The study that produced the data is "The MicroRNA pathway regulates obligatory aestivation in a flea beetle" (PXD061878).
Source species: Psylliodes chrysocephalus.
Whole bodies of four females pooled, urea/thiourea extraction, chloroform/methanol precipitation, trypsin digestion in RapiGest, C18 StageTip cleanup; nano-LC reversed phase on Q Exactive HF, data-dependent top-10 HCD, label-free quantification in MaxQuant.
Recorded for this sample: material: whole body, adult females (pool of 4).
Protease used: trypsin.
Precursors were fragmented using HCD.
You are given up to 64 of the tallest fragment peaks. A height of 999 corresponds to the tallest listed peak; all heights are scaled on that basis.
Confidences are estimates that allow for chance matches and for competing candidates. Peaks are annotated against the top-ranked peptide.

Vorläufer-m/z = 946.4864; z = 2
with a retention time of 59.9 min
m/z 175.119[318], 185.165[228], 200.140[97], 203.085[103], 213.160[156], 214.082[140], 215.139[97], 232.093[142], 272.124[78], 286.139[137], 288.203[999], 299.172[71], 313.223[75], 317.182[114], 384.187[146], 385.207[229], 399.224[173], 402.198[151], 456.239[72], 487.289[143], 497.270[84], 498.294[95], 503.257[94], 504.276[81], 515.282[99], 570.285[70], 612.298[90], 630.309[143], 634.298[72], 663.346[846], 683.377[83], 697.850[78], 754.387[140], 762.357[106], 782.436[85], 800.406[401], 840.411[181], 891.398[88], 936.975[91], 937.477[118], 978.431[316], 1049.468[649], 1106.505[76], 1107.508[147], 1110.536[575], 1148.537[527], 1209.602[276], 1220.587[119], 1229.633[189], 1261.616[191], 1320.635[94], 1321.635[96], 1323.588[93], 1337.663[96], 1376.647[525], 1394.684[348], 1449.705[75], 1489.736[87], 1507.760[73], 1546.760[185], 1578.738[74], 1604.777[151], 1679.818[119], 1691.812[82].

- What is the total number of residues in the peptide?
  The peptide has 16 residues.

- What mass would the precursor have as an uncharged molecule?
  Evaluating 2 × (m/z − 1.00728) gives 1890.958 Da.

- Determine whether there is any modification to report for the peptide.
  No, none to report.

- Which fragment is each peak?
  175.12 y1; 288.20 y2; 663.35 y5; 800.41 y6; 1110.54 y8; 1209.60 y9; 1337.66 y10; 1394.68 y11; 697.85 y11^2; 1507.76 y12; 754.39 y12^2; 1679.82 y14; 840.41 y14^2; 213.16 b2; 385.21 b4; 498.29 b5; 683.38 b7; 782.44 b8; 1229.63 b11; 1489.74 b13; 1604.78 b14; 1320.64 y10-NH3; 185.17 a2; 937.48 precursor-H2O^2; 272.12 internal VGD; 286.14 internal GDL; 299.17 internal LGQ; 1321.64 y10-NH3 M+1

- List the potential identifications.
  {"LVGDLGQVYFHPYDLR": 0.99}